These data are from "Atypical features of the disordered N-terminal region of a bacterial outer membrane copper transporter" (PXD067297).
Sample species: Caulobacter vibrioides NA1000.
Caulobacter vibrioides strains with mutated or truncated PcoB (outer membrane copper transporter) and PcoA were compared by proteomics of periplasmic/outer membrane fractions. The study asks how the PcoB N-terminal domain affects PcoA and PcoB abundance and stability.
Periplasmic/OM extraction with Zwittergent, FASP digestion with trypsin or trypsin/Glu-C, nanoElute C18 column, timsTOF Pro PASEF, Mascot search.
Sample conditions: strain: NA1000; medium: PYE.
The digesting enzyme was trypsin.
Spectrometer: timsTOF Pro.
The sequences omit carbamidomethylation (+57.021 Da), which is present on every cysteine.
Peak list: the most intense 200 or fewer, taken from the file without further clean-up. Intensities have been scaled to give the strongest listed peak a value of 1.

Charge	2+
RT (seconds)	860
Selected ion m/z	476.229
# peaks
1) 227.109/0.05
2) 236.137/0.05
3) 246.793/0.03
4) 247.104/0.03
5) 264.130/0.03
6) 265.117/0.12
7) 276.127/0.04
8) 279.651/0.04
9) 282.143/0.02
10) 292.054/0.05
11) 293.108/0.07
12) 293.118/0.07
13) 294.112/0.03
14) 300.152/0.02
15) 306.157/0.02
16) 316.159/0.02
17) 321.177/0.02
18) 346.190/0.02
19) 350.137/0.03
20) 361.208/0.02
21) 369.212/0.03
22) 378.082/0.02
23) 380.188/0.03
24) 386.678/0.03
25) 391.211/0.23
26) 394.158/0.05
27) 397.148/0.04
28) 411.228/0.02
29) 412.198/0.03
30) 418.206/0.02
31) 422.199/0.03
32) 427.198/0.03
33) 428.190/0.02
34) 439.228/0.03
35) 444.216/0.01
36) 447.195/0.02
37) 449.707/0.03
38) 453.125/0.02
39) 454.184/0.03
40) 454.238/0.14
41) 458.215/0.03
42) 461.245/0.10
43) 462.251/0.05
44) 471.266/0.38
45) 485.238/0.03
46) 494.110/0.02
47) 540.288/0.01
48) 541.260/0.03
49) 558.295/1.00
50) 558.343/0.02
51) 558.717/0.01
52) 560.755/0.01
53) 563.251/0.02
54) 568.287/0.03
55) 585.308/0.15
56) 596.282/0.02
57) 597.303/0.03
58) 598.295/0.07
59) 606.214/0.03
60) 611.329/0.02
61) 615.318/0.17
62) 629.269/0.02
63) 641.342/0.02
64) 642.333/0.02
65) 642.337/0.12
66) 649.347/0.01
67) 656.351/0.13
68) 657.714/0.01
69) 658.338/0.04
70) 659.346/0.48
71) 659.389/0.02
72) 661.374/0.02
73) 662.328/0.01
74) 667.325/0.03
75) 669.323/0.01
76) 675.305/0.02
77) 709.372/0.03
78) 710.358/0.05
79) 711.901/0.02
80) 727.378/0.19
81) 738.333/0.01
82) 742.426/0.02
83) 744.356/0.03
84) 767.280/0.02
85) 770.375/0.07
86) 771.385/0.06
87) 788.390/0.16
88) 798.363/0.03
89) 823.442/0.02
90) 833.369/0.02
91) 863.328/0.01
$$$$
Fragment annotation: 461.245 y4 | 558.295 y5 +P | 279.651 y5^2 | 659.346 y6 +T | 788.390 y7 +E | 293.118 b2 +YE | 394.158 b3 +T | 444.216 y4-17 | 540.288 y5-18 | 541.260 y5-17 | 641.342 y6-18 | 642.333 y6-17 | 321.177 y6-18^2 | 770.375 y7-18 | 265.117 a2 | 462.251 y4 iso1 | 771.385 y7-18 iso1
ID: YETPAQSR (0.95)
Modifications: none
Elemental formula: C40H62N12O15
Monoisotopic mass: 950.4458 Da
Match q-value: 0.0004
Organism: Caulobacter vibrioides
Stretches of unproven order: A5-R8